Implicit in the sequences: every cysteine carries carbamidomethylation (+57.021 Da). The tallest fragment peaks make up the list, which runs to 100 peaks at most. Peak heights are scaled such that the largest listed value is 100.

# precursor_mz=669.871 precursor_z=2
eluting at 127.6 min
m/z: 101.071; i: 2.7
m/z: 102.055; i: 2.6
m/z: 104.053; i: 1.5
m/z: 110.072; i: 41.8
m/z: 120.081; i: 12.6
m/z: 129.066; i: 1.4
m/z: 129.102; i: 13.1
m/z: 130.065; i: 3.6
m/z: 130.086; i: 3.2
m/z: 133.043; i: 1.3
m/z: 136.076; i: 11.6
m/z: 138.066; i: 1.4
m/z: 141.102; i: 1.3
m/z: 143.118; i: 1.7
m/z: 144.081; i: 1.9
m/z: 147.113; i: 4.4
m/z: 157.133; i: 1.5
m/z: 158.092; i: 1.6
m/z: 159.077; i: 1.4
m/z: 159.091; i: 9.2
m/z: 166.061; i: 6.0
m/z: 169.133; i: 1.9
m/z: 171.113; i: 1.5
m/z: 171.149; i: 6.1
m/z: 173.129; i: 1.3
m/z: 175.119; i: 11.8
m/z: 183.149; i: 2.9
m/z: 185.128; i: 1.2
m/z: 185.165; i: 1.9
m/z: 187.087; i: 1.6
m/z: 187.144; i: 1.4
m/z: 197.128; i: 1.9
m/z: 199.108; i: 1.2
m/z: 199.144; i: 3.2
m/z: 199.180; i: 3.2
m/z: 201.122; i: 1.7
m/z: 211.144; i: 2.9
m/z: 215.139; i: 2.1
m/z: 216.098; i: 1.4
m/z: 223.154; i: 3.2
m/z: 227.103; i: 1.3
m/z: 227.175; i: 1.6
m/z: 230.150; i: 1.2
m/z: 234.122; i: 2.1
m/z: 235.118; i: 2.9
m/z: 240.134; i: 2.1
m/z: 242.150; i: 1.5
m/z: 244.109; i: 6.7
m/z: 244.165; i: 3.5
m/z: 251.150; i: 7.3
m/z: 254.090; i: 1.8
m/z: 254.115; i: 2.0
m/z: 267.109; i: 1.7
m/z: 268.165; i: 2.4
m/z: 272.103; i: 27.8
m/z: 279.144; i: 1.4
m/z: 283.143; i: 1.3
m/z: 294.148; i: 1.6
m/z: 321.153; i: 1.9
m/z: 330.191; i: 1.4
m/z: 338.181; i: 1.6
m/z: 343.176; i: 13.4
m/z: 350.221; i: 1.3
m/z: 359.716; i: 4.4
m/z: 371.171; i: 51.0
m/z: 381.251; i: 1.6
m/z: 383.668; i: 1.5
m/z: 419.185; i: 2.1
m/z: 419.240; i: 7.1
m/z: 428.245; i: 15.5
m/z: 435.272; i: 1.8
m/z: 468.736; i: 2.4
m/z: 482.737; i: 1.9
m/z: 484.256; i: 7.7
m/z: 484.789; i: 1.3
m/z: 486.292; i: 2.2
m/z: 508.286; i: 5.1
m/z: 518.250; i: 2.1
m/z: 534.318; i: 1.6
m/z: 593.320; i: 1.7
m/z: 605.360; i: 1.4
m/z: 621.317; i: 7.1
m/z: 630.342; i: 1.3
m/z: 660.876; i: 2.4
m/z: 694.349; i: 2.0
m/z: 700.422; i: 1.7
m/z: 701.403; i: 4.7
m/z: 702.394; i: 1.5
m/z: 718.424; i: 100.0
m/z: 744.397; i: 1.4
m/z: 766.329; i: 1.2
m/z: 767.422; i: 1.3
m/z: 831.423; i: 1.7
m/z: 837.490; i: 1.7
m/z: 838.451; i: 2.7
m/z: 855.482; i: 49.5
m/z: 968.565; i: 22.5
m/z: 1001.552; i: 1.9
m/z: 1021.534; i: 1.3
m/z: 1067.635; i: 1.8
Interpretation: [Formyl]-GWVIHPLGLYR
Estimated confidence: 85%
Mods: formylation on the N-terminus | Molecular formula: C65H95N17O14 | Calculated mass: 1337.7244 Da | From protein: Band 3 anion transport protein (Slc4a1, P04919) | Position in protein: 665-675 | Measured neutral mass: 1337.727 Da
Ions assigned: 175.119 [y1], 338.181 [y2], 508.286 [y4], 718.424 [y6], 359.716 [y6^2], 855.482 [y7], 428.245 [y7^2], 968.565 [y8], 484.789 [y8^2], 1067.635 [y9], 534.318 [y9^2], 272.103 [b2], 371.171 [b3], 484.256 [b4], 621.317 [b5], 1001.552 [b9], 158.092 [y1-17], 321.153 [y2-17], 701.403 [y6-17], 838.451 [y7-17], 254.090 [b2-18], 244.109 [a2], 343.176 [a3], 593.320 [a5], 143.118 [LG-28 internal], 171.113 [LG internal], 183.149 [PL-28 internal], 211.144 [PL internal], 223.154 [IH-28 internal], 235.118 [HP internal], 251.150 [IH internal], 268.165 [PLG internal], 350.221 [VIH internal], 381.251 [PLGL internal], 110.072 [imm. H], 136.076 [imm. Y], 159.091 [imm. W]

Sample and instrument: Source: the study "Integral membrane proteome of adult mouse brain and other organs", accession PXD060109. The sample was obtained from Mus musculus. The sample: genotype: wild type; material: heart; extract: integral membrane fraction (carbonate-extracted); time: adult. Enzymatic digestion was performed using trypsin.